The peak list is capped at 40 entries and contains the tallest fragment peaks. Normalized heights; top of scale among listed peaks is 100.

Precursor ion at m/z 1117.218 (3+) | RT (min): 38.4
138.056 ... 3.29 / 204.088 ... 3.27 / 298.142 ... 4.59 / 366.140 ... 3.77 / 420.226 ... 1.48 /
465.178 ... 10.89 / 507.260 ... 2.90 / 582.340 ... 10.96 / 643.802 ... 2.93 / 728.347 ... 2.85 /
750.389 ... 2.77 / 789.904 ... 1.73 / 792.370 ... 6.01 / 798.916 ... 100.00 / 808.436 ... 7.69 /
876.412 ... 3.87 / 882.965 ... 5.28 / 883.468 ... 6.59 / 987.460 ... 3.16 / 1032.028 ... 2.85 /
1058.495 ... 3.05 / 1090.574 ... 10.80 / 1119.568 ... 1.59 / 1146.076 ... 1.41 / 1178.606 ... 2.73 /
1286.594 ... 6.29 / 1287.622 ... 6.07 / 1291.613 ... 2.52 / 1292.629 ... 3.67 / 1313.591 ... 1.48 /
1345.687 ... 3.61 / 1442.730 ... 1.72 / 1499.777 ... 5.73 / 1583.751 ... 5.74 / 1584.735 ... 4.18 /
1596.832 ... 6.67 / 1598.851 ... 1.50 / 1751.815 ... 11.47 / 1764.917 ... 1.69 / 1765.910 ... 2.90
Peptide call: PTHDPKPAEAPM(ox)PAEPAPPGPASPGGAPEPPAAAR, low, 60%
Measured neutral mass: 3348.632 Da
Peaks accounted for: y6 = 582.340, y8 = 808.436, y12 = 1090.574, y15 = 1345.687, y17 = 1499.777, y17(2+) = 750.389, y18 = 1596.832, y18(2+) = 798.916, y20 = 1764.917, y20(2+) = 882.965, y18-H2O(2+) = 789.904, int(PAE) = 298.142, int(PAPPG) = 420.226, int(PPGPAS) = 507.260, y20(2+) M+1 = 883.468, y20 M+1 = 1765.910

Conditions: This one is from Homo sapiens. Fragmentation type: HCD.